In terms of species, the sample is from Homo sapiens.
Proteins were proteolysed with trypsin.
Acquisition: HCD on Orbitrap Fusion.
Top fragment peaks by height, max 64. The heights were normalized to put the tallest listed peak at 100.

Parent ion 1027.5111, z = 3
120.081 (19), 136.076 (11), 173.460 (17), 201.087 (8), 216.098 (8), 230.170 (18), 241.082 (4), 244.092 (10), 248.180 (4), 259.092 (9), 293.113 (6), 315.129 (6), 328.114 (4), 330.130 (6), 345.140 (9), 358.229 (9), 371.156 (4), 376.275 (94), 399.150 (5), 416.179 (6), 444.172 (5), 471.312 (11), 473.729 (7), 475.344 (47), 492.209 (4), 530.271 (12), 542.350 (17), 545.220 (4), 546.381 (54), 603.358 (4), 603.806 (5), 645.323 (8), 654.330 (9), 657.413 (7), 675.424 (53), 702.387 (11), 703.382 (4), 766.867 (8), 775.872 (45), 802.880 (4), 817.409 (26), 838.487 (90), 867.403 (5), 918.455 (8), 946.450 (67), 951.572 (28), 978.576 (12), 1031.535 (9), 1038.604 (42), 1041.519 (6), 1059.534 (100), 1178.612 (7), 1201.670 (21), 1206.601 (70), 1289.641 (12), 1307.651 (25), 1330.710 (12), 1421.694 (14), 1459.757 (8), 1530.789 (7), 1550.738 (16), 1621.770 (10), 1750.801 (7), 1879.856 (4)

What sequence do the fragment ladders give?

Precursor (3+) at m/z 1027.5111: neutral mass 3079.511 Da.

y series (read from the C-terminus; start 19.018, water plus a proton):
y1 376.275: +357.257 = K(+229.16)
y2 475.344: +99.069 = V
y3 546.381: +71.037 = A
y4 675.424: +129.043 = E
y5 838.487: +163.063 = Y
y6 951.572: +113.085 = L/I
y7 1038.604: +87.032 = S
y8 1201.670: +163.066 = Y
y9 1330.710: +129.040 = E
y10 1459.757: +129.047 = E
y11 1530.789: +71.032 = A
Mass difference, last y ion to MH+: 1549.73 = an unresolved gap

b ladder from the N-terminus, baseline proton = 1.007:
b1 358.229: +357.222 = Q with the terminal +229.16
b2 471.312: +113.083 = L/I
b3 542.350: +71.038 = A
b4 702.387: +160.037 = C(+57.02)
b5 817.409: +115.022 = D
b6 946.450: +129.041 = E
b7 1059.534: +113.084 = L/I
b8 1206.601: +147.067 = F
b9 1307.651: +101.050 = T
b10 1421.694: +114.043 = N
b11 1550.738: +129.044 = E
b12 1621.770: +71.032 = A
b13 1750.801: +129.031 = E
b14 1879.856: +129.055 = E

The matching sequence is (+229.16)-QIAC(+57.02)DELFTNEAEEYSLYEAVK(+229.16), which has a calculated mass of 3079.510 Da. The mass differences alone cannot distinguish L from I.

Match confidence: very high, 99%
Peak labels:
b7 1059.534
y1 376.275
y5 838.487
b8 1206.601
b6 946.450
y3 546.381
y4 675.424
y2 475.344
y7 1038.604
y6 951.572
b5 817.409
b9 1307.651
y8 1201.670
immonium F 120.081
tag ion 230.170
b3 542.350
b11 1550.738
b10 1421.694
b9-H2O 1289.641
y9 1330.710
b2 471.312
immonium Y 136.076
b4 702.387
internal NE 244.092
b12 1621.770
internal EE 259.092
internal TNE 345.140
b1 358.229
a7 1031.535
internal TN 216.098
internal EA 201.087
y10 1459.757
a6 918.455
b13 1750.801
y4-H2O 657.413
a8 1178.612
y11 1530.789
internal EY 293.113
internal NEA 315.129
internal EAE 330.130
b7-H2O 1041.519
internal TNEA 416.179
internal NEAE 444.172
internal FTNE 492.209
internal EE-H2O 241.082
b14 1879.856